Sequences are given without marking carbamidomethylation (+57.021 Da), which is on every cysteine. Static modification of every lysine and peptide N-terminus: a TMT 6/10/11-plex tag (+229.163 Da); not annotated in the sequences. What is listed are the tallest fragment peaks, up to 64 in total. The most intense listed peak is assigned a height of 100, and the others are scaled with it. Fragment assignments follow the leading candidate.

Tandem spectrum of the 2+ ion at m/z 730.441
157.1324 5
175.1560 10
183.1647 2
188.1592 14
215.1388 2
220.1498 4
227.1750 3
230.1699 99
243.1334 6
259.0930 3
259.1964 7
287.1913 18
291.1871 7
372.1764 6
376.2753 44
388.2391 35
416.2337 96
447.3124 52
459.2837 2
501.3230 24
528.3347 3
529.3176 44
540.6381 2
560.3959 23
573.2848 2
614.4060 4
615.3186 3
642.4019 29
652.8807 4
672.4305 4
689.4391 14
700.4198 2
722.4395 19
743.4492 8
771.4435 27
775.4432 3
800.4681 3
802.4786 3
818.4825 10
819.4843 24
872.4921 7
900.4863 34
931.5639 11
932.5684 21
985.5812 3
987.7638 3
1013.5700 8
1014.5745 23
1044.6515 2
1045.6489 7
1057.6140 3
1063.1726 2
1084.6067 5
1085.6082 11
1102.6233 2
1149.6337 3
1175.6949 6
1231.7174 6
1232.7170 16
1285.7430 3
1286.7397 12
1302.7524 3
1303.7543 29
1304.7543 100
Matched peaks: 376.2753 -> y1 +K | 447.3124 -> y2 +A | 560.3959 -> y3 +I | 689.4391 -> y4 +E | 818.4825 -> y5 +E | 931.5639 -> y6 +L | 1044.6515 -> y7 +I | 287.1913 -> b1 +G | 416.2337 -> b2 +E | 529.3176 -> b3 +I | 642.4019 -> b4 +L | 771.4435 -> b5 +E | 900.4863 -> b6 +E | 1013.5700 -> b7 +I | 1084.6067 -> b8 +A | 800.4681 -> y5-H2O | 259.1964 -> a1 | 388.2391 -> a2 | 501.3230 -> a3 | 614.4060 -> a4 | 743.4492 -> a5 | 872.4921 -> a6 | 985.5812 -> a7 | 215.1388 -> EI-CO internal | 227.1750 -> IL internal | 243.1334 -> EI internal | 259.0930 -> EE internal | 372.1764 -> LEE internal | 230.1699 -> intact tag
Putative IDs:
1) GEILEEIAK (confidence 99%)
Monoisotopic mass: 1458.8699 Da
Matched intensity: 63%
Protein match: RNA-binding protein 47 (Rbm47, Q91WT8)
Residues: 165-173
Taxon: Mus musculus
Observed mass: 1458.867 Da
Residues the ladder does not order: none

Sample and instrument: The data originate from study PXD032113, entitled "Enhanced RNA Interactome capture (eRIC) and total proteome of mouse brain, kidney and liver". The sample comes from Mus musculus. Sample details: strain: C57BL/6J; genotype: wild type. Peptides were produced with trypsin as the protease. These spectra were measured on Orbitrap Fusion Lumos.